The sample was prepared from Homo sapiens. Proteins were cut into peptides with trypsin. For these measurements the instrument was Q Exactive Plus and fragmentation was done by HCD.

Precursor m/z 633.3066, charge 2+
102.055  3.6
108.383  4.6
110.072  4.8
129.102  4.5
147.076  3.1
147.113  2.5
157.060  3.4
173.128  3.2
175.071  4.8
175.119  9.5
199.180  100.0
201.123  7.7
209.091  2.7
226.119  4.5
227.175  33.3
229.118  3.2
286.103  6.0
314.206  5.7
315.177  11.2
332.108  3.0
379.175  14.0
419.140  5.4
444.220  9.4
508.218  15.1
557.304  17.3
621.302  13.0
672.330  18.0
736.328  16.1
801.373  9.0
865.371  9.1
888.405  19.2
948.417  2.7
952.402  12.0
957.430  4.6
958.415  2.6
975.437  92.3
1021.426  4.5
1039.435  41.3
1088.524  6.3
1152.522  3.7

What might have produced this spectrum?
* LLSSEDIEGM(ox)R (confidence 99%)

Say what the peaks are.
E immonium (102.055), int SS-CO (147.076), int SS-H2O (157.060), int LS-CO (173.128), int SS (175.071), y1 (175.119), a2 (199.180), int LS (201.123), b2 (227.175), int DI (229.118), b3 (314.206), y3-CH4SO (315.177), int SED (332.108), y3 (379.175), int SSED (419.140), y4-CH4SO (444.220), y4 (508.218), y5-CH4SO (557.304), y5 (621.302), y6-CH4SO (672.330), y6 (736.328), y7-CH4SO (801.373), y7 (865.371), y8-CH4SO (888.405), y8 (952.402), y9-CH4SO (975.437), y9-H2O (1021.426), y9 (1039.435), y10-CH4SO (1088.524), y10 (1152.522)

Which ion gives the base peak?
At m/z 199.180 the ion is a2, which denotes the first 2 residues (LL), charge 1+, minus CO.

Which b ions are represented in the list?
b2 and b3.

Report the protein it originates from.
Methionine aminopeptidase 1 (METAP1, P53582), residues 130 to 140.